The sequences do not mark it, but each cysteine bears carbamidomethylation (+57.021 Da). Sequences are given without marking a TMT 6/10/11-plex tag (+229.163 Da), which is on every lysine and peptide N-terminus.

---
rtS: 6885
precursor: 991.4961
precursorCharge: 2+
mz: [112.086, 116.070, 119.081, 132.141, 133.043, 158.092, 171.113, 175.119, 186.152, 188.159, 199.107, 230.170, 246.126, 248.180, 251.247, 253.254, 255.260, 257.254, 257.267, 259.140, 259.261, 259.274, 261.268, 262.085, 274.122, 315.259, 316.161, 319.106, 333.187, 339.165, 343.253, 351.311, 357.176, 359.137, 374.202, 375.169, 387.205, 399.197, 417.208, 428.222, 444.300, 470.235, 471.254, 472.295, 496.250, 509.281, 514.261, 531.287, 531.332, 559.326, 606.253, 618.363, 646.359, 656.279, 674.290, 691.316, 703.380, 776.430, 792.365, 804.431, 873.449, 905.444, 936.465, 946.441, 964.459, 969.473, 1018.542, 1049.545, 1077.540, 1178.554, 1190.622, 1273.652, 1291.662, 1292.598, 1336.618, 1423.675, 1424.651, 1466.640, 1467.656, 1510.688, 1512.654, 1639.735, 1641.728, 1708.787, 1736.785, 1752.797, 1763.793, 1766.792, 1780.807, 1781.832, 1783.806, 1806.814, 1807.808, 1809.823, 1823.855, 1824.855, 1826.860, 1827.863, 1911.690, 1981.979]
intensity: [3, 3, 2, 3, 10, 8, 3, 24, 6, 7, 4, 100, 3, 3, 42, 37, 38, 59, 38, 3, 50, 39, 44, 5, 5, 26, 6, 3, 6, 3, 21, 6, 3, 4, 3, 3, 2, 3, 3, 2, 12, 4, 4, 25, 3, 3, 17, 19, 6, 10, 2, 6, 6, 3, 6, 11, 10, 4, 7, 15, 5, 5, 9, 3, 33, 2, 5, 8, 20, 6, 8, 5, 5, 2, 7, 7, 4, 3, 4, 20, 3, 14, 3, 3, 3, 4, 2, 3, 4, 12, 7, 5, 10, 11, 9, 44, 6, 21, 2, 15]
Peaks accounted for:
mz,ion
175.119,y1+ +R
333.187,y3+ +GT
531.287,y5+ +PT
691.316,y6+ +C
792.365,y7+ +T
905.444,y8+ +L
1018.542,y9+ +L
1178.554,y10+ +C
1336.618,y12+ +GT
1423.675,y13+ +S
1510.688,y14+ +S
1639.735,y15+ +E
343.253,b1+ +L
472.295,b2+ +E
559.326,b3+ +S
646.359,b4+ +S
703.380,b5+ +G
804.431,b6+ +T
964.459,b7+ +C
1077.540,b8+ +L
1190.622,b9+ +L
1291.662,b10+ +T
158.092,y1-NH3+
259.140,y2-NH3+
316.161,y3-NH3+
417.208,y4-NH3+
514.261,y5-NH3+
674.290,y6-NH3+
946.441,b7-H2O+
1273.652,b10-H2O+
315.259,a1+
444.300,a2+
531.332,a3+
618.363,a4+
776.430,a6+
936.465,a7+
1049.545,a8+
1981.979,precursor+
319.106,int. GTC
357.176,int. PTGT
359.137,int. TCP
375.169,int. TCL
387.205,int. CLL
112.086,imm. R-NH3
133.043,imm. C(cam)
230.170,tag ion
Top candidate: LESSGTCLLTCPTGTR (confidence 99%)
Modified residues: only the fixed ones | Elemental formula: C78[13C]4H141N22[15N]O29S2 | Error: -1.8 ppm | Bonds covered: 13 of 15 | Organism: Mytilus galloprovincialis | Neutral mass: 1980.978 Da | Order not shown by the fragments: P12-T13, G14-T15

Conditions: The sample material stems from Mytilus galloprovincialis. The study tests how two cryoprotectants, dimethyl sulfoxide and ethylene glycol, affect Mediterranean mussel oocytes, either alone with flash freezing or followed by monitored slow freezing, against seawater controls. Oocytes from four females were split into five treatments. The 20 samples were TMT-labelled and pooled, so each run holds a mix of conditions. Proteolytic enzyme: trypsin. Spectra were acquired on LTQ Orbitrap Elite.